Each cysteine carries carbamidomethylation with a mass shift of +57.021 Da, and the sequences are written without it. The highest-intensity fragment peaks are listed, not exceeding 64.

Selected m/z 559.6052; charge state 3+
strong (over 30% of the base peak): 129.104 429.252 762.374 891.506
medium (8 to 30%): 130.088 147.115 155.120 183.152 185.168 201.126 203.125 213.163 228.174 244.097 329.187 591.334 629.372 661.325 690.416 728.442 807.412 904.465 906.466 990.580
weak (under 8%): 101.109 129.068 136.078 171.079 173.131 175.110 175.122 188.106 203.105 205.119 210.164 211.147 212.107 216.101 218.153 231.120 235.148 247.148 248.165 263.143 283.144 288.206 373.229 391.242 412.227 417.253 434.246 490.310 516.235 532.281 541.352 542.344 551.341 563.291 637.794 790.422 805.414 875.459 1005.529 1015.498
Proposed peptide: TTTVEIMDQQAM(+15.99)HR
P(correct): 35%
Runners-up: TTTVEIM(+15.99)DQQAMHR [25%]
The fragments leave the site open.
Precursor neutral mass: 1675.794 Da
Assigned peaks, taking the likeliest candidate: 175.110 is a2 | 175.122 is y1 | 203.105 is b2 | 637.794 is y10++

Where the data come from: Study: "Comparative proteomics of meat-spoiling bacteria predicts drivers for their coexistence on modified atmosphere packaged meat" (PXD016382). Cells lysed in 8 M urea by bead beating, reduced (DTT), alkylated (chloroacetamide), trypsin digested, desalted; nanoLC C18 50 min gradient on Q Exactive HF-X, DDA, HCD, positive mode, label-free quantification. Experimental condition: material: bacterial cells; medium: meat simulation medium; time: exponential growth phase. Proteins were proteolysed with trypsin. Spectra were acquired by HCD fragmentation; the instrument was Q Exactive HF-X.